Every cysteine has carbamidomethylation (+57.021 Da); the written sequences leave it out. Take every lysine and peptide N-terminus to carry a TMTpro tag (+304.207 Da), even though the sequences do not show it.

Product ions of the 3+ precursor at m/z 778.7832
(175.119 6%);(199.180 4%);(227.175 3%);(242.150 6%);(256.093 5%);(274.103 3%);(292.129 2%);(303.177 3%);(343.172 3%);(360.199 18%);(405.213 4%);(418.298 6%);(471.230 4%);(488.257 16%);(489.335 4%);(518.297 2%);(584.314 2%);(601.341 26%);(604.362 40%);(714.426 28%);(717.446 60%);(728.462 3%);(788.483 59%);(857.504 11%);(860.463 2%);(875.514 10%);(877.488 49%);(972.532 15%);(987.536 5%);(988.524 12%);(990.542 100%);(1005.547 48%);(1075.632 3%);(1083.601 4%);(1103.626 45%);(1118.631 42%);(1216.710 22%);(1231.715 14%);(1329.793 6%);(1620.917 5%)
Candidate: LADLASDLLLQYLLQGGAR [confident, 99%]
Modifications: only the fixed ones; Molecular formula: C99[13C]7H177N25[15N]2O31; Theoretical neutral mass: 2333.3279 Da; Error: -0.1 ppm; Bond coverage: 17 of 18; Measured neutral mass: 2333.328 Da
Peak assignments: [(175.119, "y1"), (199.180, "LL-CO internal"), (227.175, "LL internal"), (242.150, "LQ internal"), (256.093, "ASD-H2O internal"), (274.103, "ASD internal"), (292.129, "QY internal"), (303.177, "y3"), (343.172, "y4-NH3"), (360.199, "y4"), (405.213, "LQY internal"), (418.298, "b1"), (471.230, "y5-NH3"), (488.257, "y5"), (489.335, "b2"), (518.297, "LLQY internal"), (584.314, "y6-NH3"), (601.341, "y6"), (604.362, "b3"), (714.426, "y7"), (717.446, "b4"), (788.483, "b5"), (857.504, "b6-H2O"), (860.463, "y8-NH3"), (875.514, "b6"), (877.488, "y8"), (972.532, "b7-H2O"), (988.524, "y9-NH3"), (990.542, "b7"), (1005.547, "y9"), (1075.632, "a8"), (1103.626, "b8"), (1118.631, "y10"), (1216.710, "b9"), (1231.715, "y11"), (1329.793, "b10"), (1620.917, "b12")]

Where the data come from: Sample from Rattus norvegicus. The proteins underwent trypsin digestion. The measurements were made on Q Exactive HF.